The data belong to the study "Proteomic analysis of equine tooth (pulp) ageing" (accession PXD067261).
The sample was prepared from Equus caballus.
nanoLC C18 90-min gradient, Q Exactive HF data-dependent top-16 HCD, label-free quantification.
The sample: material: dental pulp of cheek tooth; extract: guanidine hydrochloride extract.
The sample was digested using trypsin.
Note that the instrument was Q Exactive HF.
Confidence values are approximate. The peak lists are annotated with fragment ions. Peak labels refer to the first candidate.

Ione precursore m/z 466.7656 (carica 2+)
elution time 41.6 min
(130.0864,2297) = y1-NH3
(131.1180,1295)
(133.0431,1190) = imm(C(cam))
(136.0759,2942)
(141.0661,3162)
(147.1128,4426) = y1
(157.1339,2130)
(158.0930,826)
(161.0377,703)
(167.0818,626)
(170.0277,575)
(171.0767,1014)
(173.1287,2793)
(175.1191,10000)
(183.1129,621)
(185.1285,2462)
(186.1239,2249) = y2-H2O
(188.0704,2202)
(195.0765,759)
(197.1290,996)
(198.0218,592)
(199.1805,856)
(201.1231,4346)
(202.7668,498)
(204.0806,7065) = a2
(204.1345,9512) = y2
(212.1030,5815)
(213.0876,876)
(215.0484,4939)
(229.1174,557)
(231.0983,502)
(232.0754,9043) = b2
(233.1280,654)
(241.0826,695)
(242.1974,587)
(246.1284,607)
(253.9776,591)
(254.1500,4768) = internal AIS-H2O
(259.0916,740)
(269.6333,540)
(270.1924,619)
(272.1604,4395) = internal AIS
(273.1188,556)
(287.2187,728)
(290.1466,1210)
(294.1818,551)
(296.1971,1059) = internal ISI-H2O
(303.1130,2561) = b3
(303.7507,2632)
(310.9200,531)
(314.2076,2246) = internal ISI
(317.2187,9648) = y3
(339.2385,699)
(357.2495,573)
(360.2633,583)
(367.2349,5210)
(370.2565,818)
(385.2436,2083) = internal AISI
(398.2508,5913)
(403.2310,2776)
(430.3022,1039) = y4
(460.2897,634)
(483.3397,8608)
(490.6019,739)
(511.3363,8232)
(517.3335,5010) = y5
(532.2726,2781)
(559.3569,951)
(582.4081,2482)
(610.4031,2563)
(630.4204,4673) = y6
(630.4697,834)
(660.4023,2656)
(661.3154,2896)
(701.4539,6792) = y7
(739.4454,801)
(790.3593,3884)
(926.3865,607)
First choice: AC[+57.0215]AISILGK
Probability: 99%
Other candidates: none found
Modified residues: carbamidomethylation on C2; Formula: C40H73N11O12S; Error: +0.6 ppm; Matched intensity: 40%; Cleavages seen: 7 of 8; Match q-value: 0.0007; Protein: L-lactate dehydrogenase (LDHB, A0A3Q2LJK9); Specificity: one end was not made by the enzyme; Order not fixed by the main ion series: A1-C2